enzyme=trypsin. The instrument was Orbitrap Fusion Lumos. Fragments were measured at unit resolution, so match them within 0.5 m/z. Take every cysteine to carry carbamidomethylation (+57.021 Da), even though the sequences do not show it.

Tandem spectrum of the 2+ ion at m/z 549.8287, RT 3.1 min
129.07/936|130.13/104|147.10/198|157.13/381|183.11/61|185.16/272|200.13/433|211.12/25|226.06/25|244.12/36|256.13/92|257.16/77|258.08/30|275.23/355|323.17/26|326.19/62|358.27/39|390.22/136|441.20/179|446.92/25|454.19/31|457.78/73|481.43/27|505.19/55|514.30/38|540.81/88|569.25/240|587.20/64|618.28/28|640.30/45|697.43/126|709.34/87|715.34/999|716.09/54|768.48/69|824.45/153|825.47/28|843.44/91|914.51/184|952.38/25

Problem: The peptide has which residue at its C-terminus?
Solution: The residue is lysine (K).

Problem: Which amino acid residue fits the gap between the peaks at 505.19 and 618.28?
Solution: Difference 113.09, in line with leucine or isoleucine (L/I) (residue mass 113.08).

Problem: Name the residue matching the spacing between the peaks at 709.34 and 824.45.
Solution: The peaks are 115.11 apart, matching aspartate (D) with residue mass 115.03.

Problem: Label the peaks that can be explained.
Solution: 129.07 (y1-H2O), 147.10 (y1), 157.13 (a2), 185.16 (b2), 256.13 (b3), 275.23 (y2), 358.27 (y6++), 390.22 (y3), 457.78 (y8++), 481.43 (b5), 505.19 (y4), 514.30 (y9++), 540.81 (parent-H2O++), 618.28 (y5), 697.43 (y6-H2O), 709.34 (b7), 715.34 (y6), 824.45 (b8), 843.44 (y7), 914.51 (y8), 952.38 (b9)

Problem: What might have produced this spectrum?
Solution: ALAKPLDDKK
Confidence: 0.99

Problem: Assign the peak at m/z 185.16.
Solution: The signal at m/z 185.16 is annotated b2: the first 2 residues (AL), charge 1+.

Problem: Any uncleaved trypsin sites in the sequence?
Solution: Uncut after K9; total 1.

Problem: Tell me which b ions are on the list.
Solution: b2, b3, b5, b7, b8 and b9.